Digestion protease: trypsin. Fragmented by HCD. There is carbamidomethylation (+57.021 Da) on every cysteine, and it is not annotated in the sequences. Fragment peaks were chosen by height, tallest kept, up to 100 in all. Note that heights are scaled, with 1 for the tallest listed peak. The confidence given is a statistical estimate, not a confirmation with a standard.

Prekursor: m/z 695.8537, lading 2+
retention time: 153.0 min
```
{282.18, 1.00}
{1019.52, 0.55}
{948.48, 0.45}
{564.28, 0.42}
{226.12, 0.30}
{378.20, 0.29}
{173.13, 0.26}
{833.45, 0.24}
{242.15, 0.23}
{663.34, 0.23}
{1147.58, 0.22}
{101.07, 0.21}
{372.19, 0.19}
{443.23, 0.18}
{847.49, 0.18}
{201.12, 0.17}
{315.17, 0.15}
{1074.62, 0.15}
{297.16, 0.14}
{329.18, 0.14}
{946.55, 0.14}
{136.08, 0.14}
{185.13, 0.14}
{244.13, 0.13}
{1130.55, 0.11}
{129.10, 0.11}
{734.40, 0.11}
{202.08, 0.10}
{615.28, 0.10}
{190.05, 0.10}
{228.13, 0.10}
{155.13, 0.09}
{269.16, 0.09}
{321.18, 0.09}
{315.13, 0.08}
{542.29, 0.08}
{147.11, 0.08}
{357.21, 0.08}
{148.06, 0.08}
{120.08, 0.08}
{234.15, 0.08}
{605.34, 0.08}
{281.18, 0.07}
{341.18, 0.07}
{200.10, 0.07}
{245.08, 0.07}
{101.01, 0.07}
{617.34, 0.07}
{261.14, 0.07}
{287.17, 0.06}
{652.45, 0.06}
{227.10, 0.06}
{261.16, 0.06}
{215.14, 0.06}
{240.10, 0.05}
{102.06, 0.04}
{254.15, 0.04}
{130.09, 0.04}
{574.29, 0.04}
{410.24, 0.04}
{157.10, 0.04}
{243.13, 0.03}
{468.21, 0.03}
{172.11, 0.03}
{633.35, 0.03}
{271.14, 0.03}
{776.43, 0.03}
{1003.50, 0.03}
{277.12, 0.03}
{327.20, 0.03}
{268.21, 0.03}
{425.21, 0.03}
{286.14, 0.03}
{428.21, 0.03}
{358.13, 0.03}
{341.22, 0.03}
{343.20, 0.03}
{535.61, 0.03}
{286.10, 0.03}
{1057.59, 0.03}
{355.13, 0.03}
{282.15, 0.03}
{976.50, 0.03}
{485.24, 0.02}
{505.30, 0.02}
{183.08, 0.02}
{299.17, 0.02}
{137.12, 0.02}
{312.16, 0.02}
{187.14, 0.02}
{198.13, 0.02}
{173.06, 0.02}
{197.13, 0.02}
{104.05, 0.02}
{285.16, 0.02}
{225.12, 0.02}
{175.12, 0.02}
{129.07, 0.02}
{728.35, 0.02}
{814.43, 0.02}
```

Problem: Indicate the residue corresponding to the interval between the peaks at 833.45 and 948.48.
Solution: The peaks are 115.03 apart, matching aspartate (D) with residue mass 115.03.

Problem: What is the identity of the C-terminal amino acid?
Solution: The residue is lysine (K).

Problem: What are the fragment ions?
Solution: 147.11 -> y1, 234.15 -> y2, 321.18 -> y3, 378.20 -> y4, 564.28 -> y5, 663.34 -> y6, 776.43 -> y7, 833.45 -> y8, 948.48 -> y9, 1019.52 -> y10, 1147.58 -> y11, 574.29 -> y11++, 244.13 -> b2, 372.19 -> b3, 443.23 -> b4, 615.28 -> b6, 728.35 -> b7, 129.10 -> y1-H2O, 130.09 -> y1-NH3, 1130.55 -> y11-NH3, 226.12 -> b2-H2O, 425.21 -> b4-H2O, 286.14 -> int(DGL), 315.13 -> int(QAD), 428.21 -> int(IQAD), 101.07 -> immonium Q

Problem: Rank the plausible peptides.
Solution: [Carbamyl]-SIQADGLVWGSSK
Chance of being right: 0.99

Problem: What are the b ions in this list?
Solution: b2, b3, b4, b6 and b7.

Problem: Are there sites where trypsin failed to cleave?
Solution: None were missed.

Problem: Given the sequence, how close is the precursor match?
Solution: The expected m/z is 695.8517, making the error +2.9 ppm.